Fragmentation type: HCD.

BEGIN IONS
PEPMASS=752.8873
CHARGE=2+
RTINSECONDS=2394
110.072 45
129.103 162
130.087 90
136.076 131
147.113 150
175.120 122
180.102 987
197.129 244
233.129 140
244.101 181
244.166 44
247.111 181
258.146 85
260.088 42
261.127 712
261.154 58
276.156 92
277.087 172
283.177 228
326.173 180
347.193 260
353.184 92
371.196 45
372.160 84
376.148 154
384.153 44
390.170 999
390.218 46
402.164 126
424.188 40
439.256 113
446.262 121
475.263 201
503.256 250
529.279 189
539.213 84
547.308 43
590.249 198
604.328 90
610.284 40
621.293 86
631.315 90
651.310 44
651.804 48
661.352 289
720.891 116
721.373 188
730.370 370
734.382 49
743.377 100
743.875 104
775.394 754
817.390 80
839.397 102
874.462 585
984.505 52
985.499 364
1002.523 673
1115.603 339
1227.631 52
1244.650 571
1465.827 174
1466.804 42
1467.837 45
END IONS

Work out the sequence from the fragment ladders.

The precursor appears at m/z 752.8873 with charge 2+; its neutral mass is 1503.760 Da.

y series, reading in from the C-terminus, initial value water plus a proton (19.018):
y1 147.113: +128.095 = K
y2 276.156: +129.043 = E
y3 347.193: +71.037 = A
y4 446.262: +99.069 = V
y5 547.308: +101.046 = T
y6 604.328: +57.020 = G
y7 661.352: +57.024 = G
y8 775.394: +114.042 = N
y9 874.462: +99.068 = V
y10 1002.523: +128.061 = Q
y11 1115.603: +113.080 = L/I
y12 1244.650: +129.047 = E
How far from the last y ion to MH+? 260.12 = perhaps L/I + M(+15.99), or P + Y (order unknown)

b ladder from the N-terminus, baseline proton = 1.007:
b2 261.127: +260.120 = perhaps L/I + M(+15.99), or P + Y (order unknown)
b3 390.170: +129.043 = E
b4 503.256: +113.086 = L/I
b5 631.315: +128.059 = Q

So far the sequence reads [260.120]ELQVNGGTVAEK, with masses in place of the unread parts. Leu and Ile weigh the same, so both are written L.

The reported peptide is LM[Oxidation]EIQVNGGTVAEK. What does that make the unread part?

LM[Oxidation] accounts for the 260.120 gap (calc. 260.119).
Total: 1503.760 Da calculated, 1503.760 Da from the precursor.

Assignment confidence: 99%
Ions assigned: 129.10 -> y_1-H2O; 130.09 -> y_1-NH3; 147.11 -> y_1; 197.13 -> b_2-CH4SO; 233.13 -> a_2; 258.15 -> y_2-H2O; 261.13 -> b_2; 276.16 -> y_2; 277.09 -> int M[Oxidation]E; 326.17 -> b_3-CH4SO; 347.19 -> y_3; 353.18 -> int EIQ-H2O; 371.20 -> int EIQ; 372.16 -> b_3-H2O; 390.17 -> b_3; 439.26 -> b_4-CH4SO; 446.26 -> y_4; 503.26 -> b_4; 547.31 -> y_5; 604.33 -> y_6; 631.32 -> b_5; 661.35 -> y_7; 720.89 -> parent-CH4SO²⁺; 743.88 -> parent-H2O²⁺; 775.39 -> y_8; 874.46 -> y_9; 984.51 -> y_10-H2O; 985.50 -> y_10-NH3; 1002.52 -> y_10; 1115.60 -> y_11; 1227.63 -> y_12-NH3; 1244.65 -> y_12